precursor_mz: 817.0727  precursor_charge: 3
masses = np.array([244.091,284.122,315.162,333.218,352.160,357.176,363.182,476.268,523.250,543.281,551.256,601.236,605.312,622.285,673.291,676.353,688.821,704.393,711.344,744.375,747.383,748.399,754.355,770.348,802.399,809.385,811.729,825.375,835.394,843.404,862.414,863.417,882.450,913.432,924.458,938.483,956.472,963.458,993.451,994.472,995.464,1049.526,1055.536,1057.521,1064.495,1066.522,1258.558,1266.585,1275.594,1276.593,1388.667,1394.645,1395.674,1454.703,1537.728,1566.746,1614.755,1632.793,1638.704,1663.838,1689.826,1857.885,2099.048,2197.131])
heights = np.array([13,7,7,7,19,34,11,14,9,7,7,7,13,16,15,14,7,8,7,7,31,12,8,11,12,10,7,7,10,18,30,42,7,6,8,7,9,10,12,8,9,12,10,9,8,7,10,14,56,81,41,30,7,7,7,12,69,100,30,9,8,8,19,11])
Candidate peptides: {"DHVYGTLGIVGATTTQHYSDVSK": "99%"}
Mods: none
Chemical formula: C107H165N29O37
Backbone bonds with an ion: 12 of 22
Residues the ladder does not order: D1-H2, Y4-T6, G11-A12, H17-D20, V21-K23
Peak assignments: 333.218 = y3, 352.160 = b3, 673.291 = b6, 688.821 = y13-H2O++, 825.375 = b8-H2O, 835.394 = y7, 843.404 = b8, 938.483 = b9-H2O, 956.472 = b9, 963.458 = y8, 1049.526 = y20++, 1055.536 = b10, 1064.495 = y9, 1266.585 = y11, 1394.645 = y13, 1663.838 = y16, 2197.131 = y21

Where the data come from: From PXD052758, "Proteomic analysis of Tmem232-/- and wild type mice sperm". The specimen is from Mus musculus. Experimental condition: material: sperm from caudal epididymis; time: 8 weeks old; multiplexed genotypes: Tmem232 knockout and wild type. Digestion was done with trypsin. Analysis was carried out on timsTOF Pro. Where isotope peaks gave a fragment's charge, it was converted to its singly charged m/z.